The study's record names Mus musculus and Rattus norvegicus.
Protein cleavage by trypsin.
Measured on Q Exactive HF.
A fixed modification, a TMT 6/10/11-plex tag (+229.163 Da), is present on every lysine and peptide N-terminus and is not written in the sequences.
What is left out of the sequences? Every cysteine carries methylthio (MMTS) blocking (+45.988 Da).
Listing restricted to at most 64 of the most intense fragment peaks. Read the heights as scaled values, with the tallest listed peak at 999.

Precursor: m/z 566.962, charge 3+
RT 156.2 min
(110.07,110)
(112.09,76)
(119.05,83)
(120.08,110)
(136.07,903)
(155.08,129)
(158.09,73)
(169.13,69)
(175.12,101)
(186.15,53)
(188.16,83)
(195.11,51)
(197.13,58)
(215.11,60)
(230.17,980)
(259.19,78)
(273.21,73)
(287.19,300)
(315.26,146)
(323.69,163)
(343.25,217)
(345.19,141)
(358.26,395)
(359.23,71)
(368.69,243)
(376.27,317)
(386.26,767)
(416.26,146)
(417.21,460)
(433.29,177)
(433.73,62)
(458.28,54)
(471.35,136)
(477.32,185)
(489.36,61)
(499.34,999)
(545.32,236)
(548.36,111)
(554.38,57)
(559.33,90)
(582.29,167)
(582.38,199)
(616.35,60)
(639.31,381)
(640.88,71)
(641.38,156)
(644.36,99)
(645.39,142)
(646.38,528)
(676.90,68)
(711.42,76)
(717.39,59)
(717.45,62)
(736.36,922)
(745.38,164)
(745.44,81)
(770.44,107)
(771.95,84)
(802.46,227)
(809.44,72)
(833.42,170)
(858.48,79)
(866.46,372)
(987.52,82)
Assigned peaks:
y1 376.27
y2 433.29
y3 582.29
y4 639.31
y5 736.36
y5++ 368.69
y6 833.42
y6++ 417.21
b1 287.19
b2 386.26
b3 499.34
b4 646.38
b5 809.44
b6 866.46
b4-CH4SO 582.38
b5-CH4SO 745.44
b6-CH4SO 802.46
a1 259.19
a2 358.26
a3 471.35
internal GP 155.08
internal PP 195.11
immonium Y 136.07
tag ion 230.17
Interpretation: GVLM[+15.9949]YGPPGCGK (prob. 0.99)
Monoisotopic mass: 1697.8709 Da
Explained intensity: 69%
Bond coverage: 11 of 11
Protein's organism: Mus musculus
Measured neutral mass: 1697.864 Da